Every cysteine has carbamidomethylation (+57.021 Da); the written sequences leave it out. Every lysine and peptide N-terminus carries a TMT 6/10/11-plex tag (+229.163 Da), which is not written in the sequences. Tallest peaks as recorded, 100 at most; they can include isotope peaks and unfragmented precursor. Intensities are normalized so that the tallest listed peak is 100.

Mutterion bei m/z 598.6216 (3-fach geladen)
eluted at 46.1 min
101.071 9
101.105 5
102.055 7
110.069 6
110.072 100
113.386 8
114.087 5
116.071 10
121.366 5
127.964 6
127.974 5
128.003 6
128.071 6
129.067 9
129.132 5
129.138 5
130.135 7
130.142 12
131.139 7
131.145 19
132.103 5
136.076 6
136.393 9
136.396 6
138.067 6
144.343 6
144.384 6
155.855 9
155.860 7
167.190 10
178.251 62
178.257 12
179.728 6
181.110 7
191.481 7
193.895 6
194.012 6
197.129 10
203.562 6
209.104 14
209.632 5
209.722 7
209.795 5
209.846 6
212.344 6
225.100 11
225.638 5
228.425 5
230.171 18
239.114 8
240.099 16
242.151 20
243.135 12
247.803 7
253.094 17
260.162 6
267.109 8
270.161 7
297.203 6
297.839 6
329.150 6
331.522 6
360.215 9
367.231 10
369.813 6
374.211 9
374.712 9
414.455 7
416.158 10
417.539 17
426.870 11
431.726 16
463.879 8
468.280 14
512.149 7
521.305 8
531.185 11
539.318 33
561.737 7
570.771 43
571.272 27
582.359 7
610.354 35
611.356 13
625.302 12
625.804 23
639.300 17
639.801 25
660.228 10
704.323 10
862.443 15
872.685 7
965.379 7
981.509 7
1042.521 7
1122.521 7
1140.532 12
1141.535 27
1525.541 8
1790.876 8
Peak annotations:
mz,ion
101.071,imm(Q)
102.055,imm(E)
110.072,imm(H)
129.132,reporter ion
129.138,reporter ion
130.135,reporter ion
130.142,reporter ion
131.139,reporter ion
131.145,reporter ion
132.103,y1
136.076,imm(Y)
225.638,b2-H2O^2
230.171,intact tag
242.151,y2-H2O
243.135,y2-NH3
260.162,y2
270.161,b3^2
367.231,b1
374.211,b5^2
416.158,int. HDY
431.726,b6^2
468.280,b2
521.305,b3-H2O
531.185,int. HDYD
539.318,b3
570.771,b8^2
571.272,b8^2 13C
582.359,a4
610.354,b4
611.356,b4 13C
639.300,b9^2
639.801,b9^2 13C
862.443,b6
1122.521,b8-H2O
1140.532,b8
Candidates:
- HTAAHDYDHEQQL (almost certain, 99%)
Mods: only the fixed ones | Bond coverage: 10 of 12 | Organism: Desulfitobacterium hafniense | Observed mass: 1792.843 Da | Order taken from the database: Y7-D8, E10-Q11

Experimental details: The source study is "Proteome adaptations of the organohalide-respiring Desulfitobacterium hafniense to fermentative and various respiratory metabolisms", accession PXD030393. Taxonomy: Desulfitobacterium hafniense DCB-2. Sample conditions: strain: DCB-2; material: cells; extract: OFF-Gel peptide fraction; fraction: 04. The proteins underwent trypsin digestion. Fragmentation was carried out by HCD, with Orbitrap Fusion Lumos as the instrument.